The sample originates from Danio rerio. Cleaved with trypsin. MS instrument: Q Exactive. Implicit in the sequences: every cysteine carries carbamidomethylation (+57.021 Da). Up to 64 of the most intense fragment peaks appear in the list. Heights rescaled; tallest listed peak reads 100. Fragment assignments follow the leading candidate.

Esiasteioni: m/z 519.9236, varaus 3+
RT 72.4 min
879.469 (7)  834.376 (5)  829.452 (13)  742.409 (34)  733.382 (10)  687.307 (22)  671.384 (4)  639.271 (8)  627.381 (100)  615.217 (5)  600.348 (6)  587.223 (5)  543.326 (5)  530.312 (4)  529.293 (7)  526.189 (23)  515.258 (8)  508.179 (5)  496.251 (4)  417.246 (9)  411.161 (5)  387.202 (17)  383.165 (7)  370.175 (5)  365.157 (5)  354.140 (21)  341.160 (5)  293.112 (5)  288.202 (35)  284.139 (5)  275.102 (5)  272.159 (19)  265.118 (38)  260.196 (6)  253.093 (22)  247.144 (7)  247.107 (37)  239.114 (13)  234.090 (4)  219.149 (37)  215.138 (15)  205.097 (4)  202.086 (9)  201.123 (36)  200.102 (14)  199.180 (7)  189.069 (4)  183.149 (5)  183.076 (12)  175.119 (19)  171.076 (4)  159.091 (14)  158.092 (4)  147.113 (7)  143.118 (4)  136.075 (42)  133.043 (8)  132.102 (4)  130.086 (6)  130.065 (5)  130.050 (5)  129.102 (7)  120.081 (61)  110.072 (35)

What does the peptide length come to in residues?
13 residues in total.

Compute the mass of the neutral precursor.
(m/z − 1.00728) × 3 = 1556.749 Da.

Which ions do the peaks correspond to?
110.072 is immonium H; 136.075 is immonium Y; 158.092 is y1-NH3; 175.119 is y1; 265.118 is a2; 275.102 is b2-H2O; 288.202 is y2; 293.112 is b2; 354.140 is int(DTH); 411.161 is int(GDTH); 417.246 is y3; 627.381 is y5; 742.409 is y6; 879.469 is y7

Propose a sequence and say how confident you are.
EYLGDTHDPIEIR - secure

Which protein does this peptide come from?
Uncharacterized protein ces2b (ces2b, A0A8M9PZ17), residues 1442 to 1454.

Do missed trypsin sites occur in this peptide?
It has none.

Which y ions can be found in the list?
y1, y2, y3, y5, y6 and y7.